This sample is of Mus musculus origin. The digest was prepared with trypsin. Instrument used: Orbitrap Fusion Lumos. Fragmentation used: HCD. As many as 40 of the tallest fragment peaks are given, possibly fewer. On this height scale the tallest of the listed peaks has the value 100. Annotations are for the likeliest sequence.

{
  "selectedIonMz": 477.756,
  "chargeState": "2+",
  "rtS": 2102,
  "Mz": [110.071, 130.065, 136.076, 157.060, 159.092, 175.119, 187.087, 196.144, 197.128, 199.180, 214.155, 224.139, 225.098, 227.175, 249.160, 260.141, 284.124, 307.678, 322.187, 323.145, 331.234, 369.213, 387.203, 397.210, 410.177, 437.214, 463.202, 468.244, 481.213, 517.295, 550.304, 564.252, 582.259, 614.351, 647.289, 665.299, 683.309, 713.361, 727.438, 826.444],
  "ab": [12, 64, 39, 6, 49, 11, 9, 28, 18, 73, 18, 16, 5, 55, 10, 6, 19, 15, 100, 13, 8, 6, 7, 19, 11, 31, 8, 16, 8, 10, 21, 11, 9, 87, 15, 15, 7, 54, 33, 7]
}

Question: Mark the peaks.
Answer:
mz,ion
322.187,y2
713.361,y5
136.076,immonium Y
437.214,y3
550.304,y4
214.155,a2
224.139,b2-H2O
175.119,y1
826.444,y6
387.203,b3-H2O

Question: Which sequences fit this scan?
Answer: QLYIDFR
Confidence in the match: 99%

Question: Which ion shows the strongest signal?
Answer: m/z 322.187 is identified as y2, representing the last 2 residues (FR), charge 1+.

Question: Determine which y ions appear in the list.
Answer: y1, y2, y3, y4, y5 and y6.